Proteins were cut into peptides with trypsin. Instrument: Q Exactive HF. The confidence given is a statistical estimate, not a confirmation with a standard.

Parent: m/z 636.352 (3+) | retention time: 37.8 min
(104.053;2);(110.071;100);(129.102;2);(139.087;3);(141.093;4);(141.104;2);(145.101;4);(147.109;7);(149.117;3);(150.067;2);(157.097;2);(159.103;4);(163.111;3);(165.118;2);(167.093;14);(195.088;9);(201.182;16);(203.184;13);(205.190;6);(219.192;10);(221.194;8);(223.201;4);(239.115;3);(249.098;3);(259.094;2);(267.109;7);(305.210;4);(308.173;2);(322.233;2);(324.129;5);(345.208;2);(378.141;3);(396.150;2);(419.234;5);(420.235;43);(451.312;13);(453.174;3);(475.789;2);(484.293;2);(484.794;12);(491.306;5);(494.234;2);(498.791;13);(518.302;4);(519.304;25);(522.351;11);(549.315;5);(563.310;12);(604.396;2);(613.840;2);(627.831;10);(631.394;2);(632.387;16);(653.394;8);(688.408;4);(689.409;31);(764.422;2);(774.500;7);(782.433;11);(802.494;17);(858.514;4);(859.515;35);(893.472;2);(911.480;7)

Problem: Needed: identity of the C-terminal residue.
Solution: K, that is, lysine.

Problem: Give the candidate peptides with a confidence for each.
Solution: [+304.2054]-DVLGLGHEEMAK[+304.2054] [0.99]

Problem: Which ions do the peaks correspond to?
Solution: immonium M (104.053); immonium H (110.071); int(GH-CO) (167.093); int(GH) (195.088); int(HE-H2O) (249.098); int(HE) (267.109); tag ion (305.210); int(GHE) (324.129); int(HEE-H2O) (378.141); int(HEE) (396.150); b1 (420.235); y1 (451.312); a2 (491.306); b7++ (498.791); b2 (519.304); y2 (522.351); b8++ (563.310); a3 (604.396); b9++ (627.831); b3 (632.387); y3 (653.394); b4 (689.409); y4-H2O (764.422); a5 (774.500); y4 (782.433); b5 (802.494); b6 (859.515); y5-H2O (893.472); y5 (911.480)

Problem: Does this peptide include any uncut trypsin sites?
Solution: Missed sites: 0.

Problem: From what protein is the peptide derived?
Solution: 6-phosphogluconate dehydrogenase, decarboxylating (PGD, A0A452G6D2), residues 197 to 208.

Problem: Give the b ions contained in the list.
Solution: b1, b2, b3, b4, b5, b6, b7, b8 and b9.

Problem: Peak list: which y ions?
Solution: y1, y2, y3, y4 and y5.